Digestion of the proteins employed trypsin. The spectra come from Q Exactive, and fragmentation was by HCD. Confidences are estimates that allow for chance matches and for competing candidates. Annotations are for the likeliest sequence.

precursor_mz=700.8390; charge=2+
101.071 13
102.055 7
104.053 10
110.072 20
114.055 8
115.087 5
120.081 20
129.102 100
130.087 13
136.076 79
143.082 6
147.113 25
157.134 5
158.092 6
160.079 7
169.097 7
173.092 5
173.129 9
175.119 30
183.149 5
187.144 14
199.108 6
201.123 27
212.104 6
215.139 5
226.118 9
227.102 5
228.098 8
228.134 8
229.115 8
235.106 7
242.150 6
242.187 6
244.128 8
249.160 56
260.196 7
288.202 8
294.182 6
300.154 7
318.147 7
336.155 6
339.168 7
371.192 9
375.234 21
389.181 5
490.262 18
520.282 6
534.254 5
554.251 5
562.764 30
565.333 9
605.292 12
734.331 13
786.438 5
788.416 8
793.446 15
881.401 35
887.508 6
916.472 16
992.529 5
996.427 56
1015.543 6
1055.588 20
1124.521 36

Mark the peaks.
175.119 is y1 | 375.234 is y3 | 490.262 is y4 | 605.292 is y5 | 734.331 is y6 | 881.401 is y7 | 996.427 is y8 | 1124.521 is y9 | 562.764 is y9^2 | 520.282 is b4 | 158.092 is y1-17 | 554.251 is y9-17^2 | 249.160 is a2 | 173.129 is LS-28 internal | 201.123 is LS internal | 242.187 is IK internal | 244.128 is KD internal | 102.055 is imm. E | 120.081 is imm. F | 136.076 is imm. Y

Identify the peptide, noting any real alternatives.
YIKDFEDDLSR, 99%

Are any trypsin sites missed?
Missed cleavage count: 1; located after K3.